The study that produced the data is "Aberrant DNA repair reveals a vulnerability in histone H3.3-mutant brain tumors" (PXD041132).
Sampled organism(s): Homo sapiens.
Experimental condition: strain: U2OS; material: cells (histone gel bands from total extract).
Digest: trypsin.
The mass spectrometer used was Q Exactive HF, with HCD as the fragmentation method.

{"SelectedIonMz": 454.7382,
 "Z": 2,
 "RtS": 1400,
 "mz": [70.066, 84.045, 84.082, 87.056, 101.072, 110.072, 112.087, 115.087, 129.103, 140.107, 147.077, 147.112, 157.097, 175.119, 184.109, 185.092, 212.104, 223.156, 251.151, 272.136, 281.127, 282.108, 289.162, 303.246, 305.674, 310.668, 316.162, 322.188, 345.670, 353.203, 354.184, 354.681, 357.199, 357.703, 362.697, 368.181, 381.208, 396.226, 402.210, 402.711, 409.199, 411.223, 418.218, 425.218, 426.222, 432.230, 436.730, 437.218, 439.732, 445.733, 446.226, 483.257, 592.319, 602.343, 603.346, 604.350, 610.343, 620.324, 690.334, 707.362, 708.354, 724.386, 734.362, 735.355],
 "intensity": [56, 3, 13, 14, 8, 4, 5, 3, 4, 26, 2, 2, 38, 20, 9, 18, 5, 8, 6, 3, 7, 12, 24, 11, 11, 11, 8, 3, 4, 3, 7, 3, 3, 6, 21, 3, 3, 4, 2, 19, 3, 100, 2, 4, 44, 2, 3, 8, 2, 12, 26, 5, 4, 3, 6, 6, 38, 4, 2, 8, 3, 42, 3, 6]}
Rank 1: SPNK[+56.0262]HNR
How sure: good
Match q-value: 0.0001
From protein: Elongation factor 2 (EEF2, P13639)
Position in protein: 595-601
Species: Homo sapiens
Neutral mass: 907.462 Da
Interpreted peaks: 70.066 P immonium; 87.056 N immonium; 110.072 H immonium; 112.087 R-NH3 immonium; 157.097 a2; 175.119 y1; 184.109 PN-CO internal; 185.092 b2; 212.104 PN internal; 272.136 y2-NH3; 281.127 b3-H2O; 282.108 b3-NH3; 289.162 y2; 305.674 y4++; 322.188 K[+56.0262]H internal; 354.184 y5-NH3++; 362.697 y5++; 396.226 PNK[+56.0262] internal; 402.711 y6-NH3++; 409.199 y3-NH3; 411.223 y6++; 426.222 y3; 445.733 precursor-H2O++; 446.226 precursor-NH3++; 483.257 b4; 610.343 y4; 707.362 y5-NH3; 724.386 y5; 734.362 b6